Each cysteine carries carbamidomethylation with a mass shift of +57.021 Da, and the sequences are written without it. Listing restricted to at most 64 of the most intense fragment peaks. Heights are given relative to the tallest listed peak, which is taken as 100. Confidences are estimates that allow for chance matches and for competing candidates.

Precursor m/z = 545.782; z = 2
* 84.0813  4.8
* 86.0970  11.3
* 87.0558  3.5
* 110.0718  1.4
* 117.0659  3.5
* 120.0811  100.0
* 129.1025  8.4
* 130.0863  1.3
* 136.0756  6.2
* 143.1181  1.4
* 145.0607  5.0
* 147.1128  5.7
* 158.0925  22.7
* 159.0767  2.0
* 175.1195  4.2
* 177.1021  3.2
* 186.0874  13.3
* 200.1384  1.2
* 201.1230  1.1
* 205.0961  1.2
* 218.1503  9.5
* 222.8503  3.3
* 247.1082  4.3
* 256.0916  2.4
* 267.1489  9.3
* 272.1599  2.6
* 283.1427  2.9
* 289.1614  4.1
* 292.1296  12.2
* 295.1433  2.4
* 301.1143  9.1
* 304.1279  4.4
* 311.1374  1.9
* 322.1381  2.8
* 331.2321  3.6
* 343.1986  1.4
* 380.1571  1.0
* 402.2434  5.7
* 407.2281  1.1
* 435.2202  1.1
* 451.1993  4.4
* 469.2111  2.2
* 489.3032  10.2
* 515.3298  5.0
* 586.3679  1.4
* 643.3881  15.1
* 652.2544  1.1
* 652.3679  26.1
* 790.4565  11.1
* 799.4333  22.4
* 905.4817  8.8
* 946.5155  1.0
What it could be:
1. SGFFYSAIAK	secure
Modified residues: none
Chemical formula: C53H75N11O14
Share of listed intensity explained: 68%
Observed mass: 1089.549 Da
Order taken from the database: S1-G2, S6-A7
Peak identities: immonium K-NH3 at 84.0813; immonium L/I at 86.0970; a2 at 117.0659; immonium F at 120.0811; y1-H2O at 129.1025; y1-NH3 at 130.0863; immonium Y at 136.0756; b2 at 145.0607; y1 at 147.1128; internal SA at 159.0767; internal GF-CO at 177.1021; y2-H2O at 200.1384; y2-NH3 at 201.1230; internal GF at 205.0961; y2 at 218.1503; internal FF-CO at 267.1489; internal SAI at 272.1599; internal FY-CO at 283.1427; b3 at 292.1296; internal FF at 295.1433; internal YSA-H2O at 304.1279; internal FY at 311.1374; internal YSA at 322.1381; y3 at 331.2321; internal SAIA at 343.1986; internal FYSA at 469.2111; y5 at 489.3032; y6 at 652.3679; y7 at 799.4333

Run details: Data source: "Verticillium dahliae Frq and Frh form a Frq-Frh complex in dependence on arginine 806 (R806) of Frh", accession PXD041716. Source organism: Verticillium dahliae JR2. Experimental condition: strain: JR2; material: mycelium; medium: simulated xylem medium; time: 2 days; extract: GFP pull-down eluate. The proteins were cleaved with trypsin. These spectra were measured on Q Exactive HF. Charge deconvolution was applied to those fragments whose charge was readable.